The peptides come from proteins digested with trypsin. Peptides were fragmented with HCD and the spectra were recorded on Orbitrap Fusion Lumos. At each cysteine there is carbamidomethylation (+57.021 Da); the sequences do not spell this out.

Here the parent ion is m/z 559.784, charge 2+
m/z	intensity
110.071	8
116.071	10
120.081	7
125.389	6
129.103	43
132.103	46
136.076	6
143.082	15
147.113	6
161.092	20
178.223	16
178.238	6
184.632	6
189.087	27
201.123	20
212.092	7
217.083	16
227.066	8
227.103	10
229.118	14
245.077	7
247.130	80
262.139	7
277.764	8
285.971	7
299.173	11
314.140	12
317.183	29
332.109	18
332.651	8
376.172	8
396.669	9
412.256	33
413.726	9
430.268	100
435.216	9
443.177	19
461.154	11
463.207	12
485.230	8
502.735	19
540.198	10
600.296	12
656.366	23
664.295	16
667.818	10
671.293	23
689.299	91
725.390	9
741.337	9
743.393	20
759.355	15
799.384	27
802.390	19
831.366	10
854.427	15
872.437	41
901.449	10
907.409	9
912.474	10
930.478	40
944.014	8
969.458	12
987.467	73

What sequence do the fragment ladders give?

Neutral precursor mass: 1117.553 Da, from m/z 559.784 at charge 2+.

y ladder (C-terminus first), start = water + proton (19.018):
y1 132.103: +113.085 = L/I
y2 247.130: +115.027 = D
y3 376.172: +129.042 = E
y4 463.207: +87.035 = S
y6 689.299: +226.092 = a mass that would fit E + P
y7 802.390: +113.091 = L/I
y8 930.478: +128.088 = K
Subtract the last y ion from the whole peptide (MH+): 188.08 = a mass that would fit S + T

Reading from the N-terminal end, the b series starts at a proton (1.007):
b2 189.087: +188.080 = a mass that would fit G + M, or S + T
b3 317.183: +128.096 = K
b4 430.268: +113.085 = L/I
b6 656.366: +226.098 = a mass that would fit E + P
b7 743.393: +87.027 = S
b8 872.437: +129.044 = E
b9 987.467: +115.030 = D
Remainder from the last b ion to MH+ minus water: 113.08 = L/I

The steps fix <188.080>KL<226.098>SEDL, where a mass stands for residues that they leave open. Read L as L or I.

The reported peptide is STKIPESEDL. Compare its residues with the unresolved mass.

The gap of 188.080 is ST, calculated 188.080.
The gap of 226.098 is PE, calculated 226.095.
Peptide mass: 1117.550 Da (calculated).

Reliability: 0.99
Peak assignments: 132.103 y1; 247.130 y2; 376.172 y3; 463.207 y4; 689.299 y6; 802.390 y7; 930.478 y8; 189.087 b2; 317.183 b3; 430.268 b4; 656.366 b6; 743.393 b7; 872.437 b8; 987.467 b9; 229.118 y2-18; 671.293 y6-18; 912.474 y8-18; 299.173 b3-18; 412.256 b4-18; 725.390 b7-18; 854.427 b8-18; 969.458 b9-18; 485.230 b9-18^2; 161.092 a2; 217.083 int(ES); 227.066 int(ED-18); 227.103 int(PE); 245.077 int(ED); 332.109 int(SED); 443.177 int(PESE); 461.154 int(ESED)